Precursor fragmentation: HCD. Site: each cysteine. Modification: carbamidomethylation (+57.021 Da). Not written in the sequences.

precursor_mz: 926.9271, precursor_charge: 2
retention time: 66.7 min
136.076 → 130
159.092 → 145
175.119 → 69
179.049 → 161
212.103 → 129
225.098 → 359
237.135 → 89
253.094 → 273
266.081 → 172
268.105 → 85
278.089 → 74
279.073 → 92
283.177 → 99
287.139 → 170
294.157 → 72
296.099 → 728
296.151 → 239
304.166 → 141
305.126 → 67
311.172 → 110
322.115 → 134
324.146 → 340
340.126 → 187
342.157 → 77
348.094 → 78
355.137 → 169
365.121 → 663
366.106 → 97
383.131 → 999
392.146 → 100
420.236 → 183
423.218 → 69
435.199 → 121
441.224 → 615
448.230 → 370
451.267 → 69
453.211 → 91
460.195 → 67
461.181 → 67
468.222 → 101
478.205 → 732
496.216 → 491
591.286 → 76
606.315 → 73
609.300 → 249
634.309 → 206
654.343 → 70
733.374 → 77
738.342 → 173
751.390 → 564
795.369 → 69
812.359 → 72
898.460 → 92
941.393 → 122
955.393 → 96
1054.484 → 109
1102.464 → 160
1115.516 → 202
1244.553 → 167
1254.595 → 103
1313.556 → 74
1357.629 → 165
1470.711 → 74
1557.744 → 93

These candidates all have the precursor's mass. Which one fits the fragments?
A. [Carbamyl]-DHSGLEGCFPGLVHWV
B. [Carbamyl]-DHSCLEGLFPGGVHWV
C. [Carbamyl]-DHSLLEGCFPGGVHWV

The answer is C. b and y ion matches: 7 for A, 13 for B and 20 for C.

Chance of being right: 99%
Peak labels: b3 = 383.131 | b8^2 = 478.205 | b2 = 296.099 | b3-18 = 365.121 | y3 = 441.224 | y7 = 751.390 | b4 = 496.216 | int(PGGVH) = 448.230 | int(HS) = 225.098 | int(HW) = 324.146 | b5 = 609.300 | int(HW-28) = 296.151 | int(PGGVHW) = 634.309 | y10 = 1115.516 | b6 = 738.342 | a3 = 355.137 | y11 = 1244.553 | y12 = 1357.629 | b9 = 1102.464 | immonium W = 159.092 | y2 = 304.166 | int(PGG) = 212.103 | int(PGGV) = 311.172 | a4 = 468.222 | b8 = 955.393 | y14 = 1557.744 | y8 = 898.460 | int(VH) = 237.135 | a2 = 268.105 | b5-18 = 591.286 | b2-18 = 278.089 | y13 = 1470.711 | b12 = 1313.556 | int(GVH) = 294.157 | y6 = 654.343 | int(HSLL) = 451.267 | b7 = 795.369